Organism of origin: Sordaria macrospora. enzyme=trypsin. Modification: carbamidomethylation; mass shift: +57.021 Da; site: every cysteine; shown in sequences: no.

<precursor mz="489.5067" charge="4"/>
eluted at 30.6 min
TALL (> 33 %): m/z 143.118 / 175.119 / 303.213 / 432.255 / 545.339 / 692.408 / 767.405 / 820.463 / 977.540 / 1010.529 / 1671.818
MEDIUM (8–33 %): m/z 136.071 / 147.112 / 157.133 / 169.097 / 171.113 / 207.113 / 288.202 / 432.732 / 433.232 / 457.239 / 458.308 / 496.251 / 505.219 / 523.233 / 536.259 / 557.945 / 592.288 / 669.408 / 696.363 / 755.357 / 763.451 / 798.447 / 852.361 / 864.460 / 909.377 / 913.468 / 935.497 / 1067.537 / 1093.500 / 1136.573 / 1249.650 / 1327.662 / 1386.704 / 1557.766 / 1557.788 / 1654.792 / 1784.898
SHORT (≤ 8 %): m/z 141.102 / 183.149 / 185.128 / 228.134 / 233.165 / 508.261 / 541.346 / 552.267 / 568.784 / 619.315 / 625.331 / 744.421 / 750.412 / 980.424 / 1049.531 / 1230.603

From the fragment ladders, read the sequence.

For precursor m/z 489.5067 and charge 4+: neutral mass 1953.998 Da.

y ions in order from the C-terminus, measured from water plus a proton (19.018):
y1 175.119: +156.101 = R
y2 303.213: +128.094 = K
y3 432.255: +129.042 = E
y4 545.339: +113.084 = L/I
y5 692.408: +147.069 = F
y6 763.451: +71.043 = A
y7 820.463: +57.012 = G
y8 935.497: +115.034 = D
y9 1049.531: +114.034 = N
y10 1136.573: +87.042 = S
y11 1249.650: +113.077 = L/I
y12 1386.704: +137.054 = H
y14 1557.766: +171.062 = a gap that could be G + N
y15 1671.818: +114.052 = N
y16 1784.898: +113.080 = L/I
Remaining mass between the last y ion and MH+: 170.11 = a gap that could be A + V, or G + L/I

These steps get as far as [170.11 Da]LN[171.062 Da]HLSNDGAFLEKR, leaving the gaps open. Leu and Ile weigh the same, so both are written L.

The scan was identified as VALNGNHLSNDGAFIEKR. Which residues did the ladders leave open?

VA accounts for the 170.11 gap (calc. 170.106).
GN accounts for the 171.062 gap (calc. 171.064).
Peptide mass: 1954.002 Da (calculated).

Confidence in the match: 99%
Explained peaks:
- y1 +R, 175.12
- y2 +K, 303.21
- y3 +E, 432.26
- y4 +I, 545.34
- y5 +F, 692.41
- y6 +A, 763.45
- y7 +G, 820.46
- y8 +D, 935.50
- y9 +N, 1049.53
- y10 +S, 1136.57
- y10²⁺, 568.78
- y11 +L, 1249.65
- y11²⁺, 625.33
- y12 +H, 1386.70
- y14 +GN, 1557.77
- y15 +N, 1671.82
- y15³⁺, 557.95
- y16 +L, 1784.90
- y17³⁺ +A, 619.32
- b2 +VA, 171.11
- y15-NH3, 1654.79
- b6-NH3, 552.27
- a2, 143.12
- int AL-CO, 157.13
- int AL, 185.13
- int LN, 228.13
Another precursor seems to contribute: LPASIAYSR (2+), giving y4 496.25, y6 696.36, y7 767.41, y8 864.46